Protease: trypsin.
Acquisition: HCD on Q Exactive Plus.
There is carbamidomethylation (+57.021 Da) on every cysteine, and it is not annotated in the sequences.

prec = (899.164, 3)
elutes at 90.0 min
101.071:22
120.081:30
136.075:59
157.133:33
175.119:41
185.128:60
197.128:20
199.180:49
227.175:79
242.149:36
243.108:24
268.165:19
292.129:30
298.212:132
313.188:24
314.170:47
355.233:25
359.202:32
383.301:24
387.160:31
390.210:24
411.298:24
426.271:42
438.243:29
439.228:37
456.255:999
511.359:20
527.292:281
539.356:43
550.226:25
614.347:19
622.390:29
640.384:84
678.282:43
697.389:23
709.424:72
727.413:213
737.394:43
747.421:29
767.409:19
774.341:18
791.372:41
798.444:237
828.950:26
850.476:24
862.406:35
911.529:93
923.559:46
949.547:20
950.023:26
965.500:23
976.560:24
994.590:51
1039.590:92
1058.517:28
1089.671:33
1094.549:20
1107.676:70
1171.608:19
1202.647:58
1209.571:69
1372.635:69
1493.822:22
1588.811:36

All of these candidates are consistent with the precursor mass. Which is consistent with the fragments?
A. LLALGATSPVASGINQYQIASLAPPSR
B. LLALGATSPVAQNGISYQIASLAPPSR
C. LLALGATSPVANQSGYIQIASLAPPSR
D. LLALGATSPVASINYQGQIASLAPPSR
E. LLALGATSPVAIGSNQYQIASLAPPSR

The answer is E, LLALGATSPVAIGSNQYQIASLAPPSR.

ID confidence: 99%
Ions assigned:
y1: 175.119
y3: 359.202
y4: 456.255
y5: 527.292
y6: 640.384
y7: 727.413
y8: 798.444
y9: 911.529
y10: 1039.590
y11: 1202.647
y15: 1588.811
b2: 227.175
b3: 298.212
b4: 411.298
b6: 539.356
b10: 923.559
b11: 994.590
b12: 1107.676
b16: 1493.822
y4-H2O: 438.243
y4-NH3: 439.228
b7-H2O: 622.390
b8-H2O: 709.424
b12-H2O: 1089.671
a2: 199.180
a4: 383.301
a6: 511.359
internal PV: 197.128
internal QI: 242.149
internal NQ: 243.108
internal PVA: 268.165
internal QY: 292.129
internal QIA: 313.188
internal LALG: 355.233
internal GSNQ: 387.160
immonium Q: 101.071
immonium Y: 136.075
Further peaks fit a co-eluting peptide: ALELYDEDISFLTNR/2 at m/z 899.95, with b2 185.128, b3 314.170, y3 390.210, y6 737.394, y7 850.476, y8 965.500, y9 1094.549, y10 1209.571, y11 1372.635